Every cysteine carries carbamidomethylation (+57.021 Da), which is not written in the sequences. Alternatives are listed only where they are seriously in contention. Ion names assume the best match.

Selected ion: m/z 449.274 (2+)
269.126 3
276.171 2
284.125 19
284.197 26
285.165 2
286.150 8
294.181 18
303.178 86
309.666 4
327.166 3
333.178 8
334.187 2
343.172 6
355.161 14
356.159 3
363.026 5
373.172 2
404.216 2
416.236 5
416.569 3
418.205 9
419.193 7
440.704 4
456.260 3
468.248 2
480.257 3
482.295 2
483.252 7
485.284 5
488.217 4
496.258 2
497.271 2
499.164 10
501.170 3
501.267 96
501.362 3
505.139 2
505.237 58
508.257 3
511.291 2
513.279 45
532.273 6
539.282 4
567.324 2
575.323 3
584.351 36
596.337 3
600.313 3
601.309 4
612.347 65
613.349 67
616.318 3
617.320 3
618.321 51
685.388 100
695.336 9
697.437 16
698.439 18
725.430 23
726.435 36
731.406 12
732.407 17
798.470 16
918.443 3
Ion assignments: 333.178: y3 +DAK, 404.216: y4 +A, 501.267: y5 +P, 685.388: y7 +AL, 798.470: y8 +L, 284.197: b3 +VLA, 483.252: y5-H2O, 596.337: y6-H2O, 284.125: internal PAD, 355.161: internal PADA
Ranked matches:
#1 VLALPADAK - 0.99
Matched intensity: 29%; Backbone bonds with an ion: 6 of 8; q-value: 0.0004; Protein: General secretion pathway protein L (MXAN_2504, Q1D9F0); Location: 313-321; Taxon: Myxococcus xanthus; Observed mass: 896.533 Da; Order not fixed by the main ion series: D7-K9
Further peaks fit a co-eluting peptide: RGEIGVILSDQR (3+, m/z 448.25): 303.178: y2, 343.172: b3, 418.205: y3, 456.260: b4, 505.237: y4, 513.279: b5, 612.347: b6, 618.321: y5, 725.430: b7, 731.406: y6

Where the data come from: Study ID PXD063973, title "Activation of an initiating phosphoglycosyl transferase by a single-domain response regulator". The sample is from Myxococcus xanthus DK 1622. Conditions of this sample: strain: DK1622 background; material: cells. The peptides result from digestion with trypsin. The mass spectrometer used was Orbitrap Exploris 480, with HCD as the fragmentation method.